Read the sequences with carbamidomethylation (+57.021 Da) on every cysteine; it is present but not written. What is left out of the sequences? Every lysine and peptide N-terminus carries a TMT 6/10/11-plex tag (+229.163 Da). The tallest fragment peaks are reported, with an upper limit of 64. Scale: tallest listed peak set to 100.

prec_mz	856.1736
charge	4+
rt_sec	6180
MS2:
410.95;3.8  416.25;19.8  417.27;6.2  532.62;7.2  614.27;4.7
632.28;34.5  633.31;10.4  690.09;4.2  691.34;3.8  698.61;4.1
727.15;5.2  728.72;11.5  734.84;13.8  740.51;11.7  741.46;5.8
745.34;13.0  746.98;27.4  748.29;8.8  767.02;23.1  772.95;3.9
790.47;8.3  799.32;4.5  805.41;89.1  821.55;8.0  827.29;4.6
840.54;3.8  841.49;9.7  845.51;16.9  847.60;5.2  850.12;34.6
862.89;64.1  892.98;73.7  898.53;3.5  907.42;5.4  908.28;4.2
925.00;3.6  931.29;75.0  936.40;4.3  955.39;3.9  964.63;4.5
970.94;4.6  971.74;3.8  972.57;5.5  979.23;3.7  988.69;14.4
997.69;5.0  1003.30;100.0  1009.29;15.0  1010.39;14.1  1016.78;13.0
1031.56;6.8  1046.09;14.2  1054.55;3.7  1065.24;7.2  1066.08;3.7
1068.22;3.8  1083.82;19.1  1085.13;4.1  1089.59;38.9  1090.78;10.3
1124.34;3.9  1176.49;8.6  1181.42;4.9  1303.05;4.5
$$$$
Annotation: 416.25 -> y3+; 417.27 -> y3+ isotope; 632.28 -> y5+ or b4+; 728.72 -> b18+++; 740.51 -> b12++; 745.34 -> b5+; 767.02 -> b19+++; 805.41 -> b13++ or b20+++; 850.12 -> y14++; 862.89 -> b14++; 907.42 -> y15++; 955.39 -> b7+; 1009.29 -> y8+; 1054.55 -> b8+; 1124.34 -> y9+
Likeliest peptide: TEATIPLVPGRDEDFVGRDDFDDTDQLR - 99%
Modified residues: only the fixed ones
Chemical formula: C144[13C]4H230N39[15N]O53
Intensity explained: 35%
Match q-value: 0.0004
Species: Mus musculus
Measured neutral mass: 3420.665 Da
Order not shown by the fragments: T1-I5, P6-L7, P9-D12, F15-R18, F21-D25, Q26-R28

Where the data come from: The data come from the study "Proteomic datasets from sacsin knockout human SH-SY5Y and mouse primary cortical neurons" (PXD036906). organism=Mus musculus. The sample was digested using trypsin. Ions fragmented via CID. Fragment tolerance: 0.5 m/z.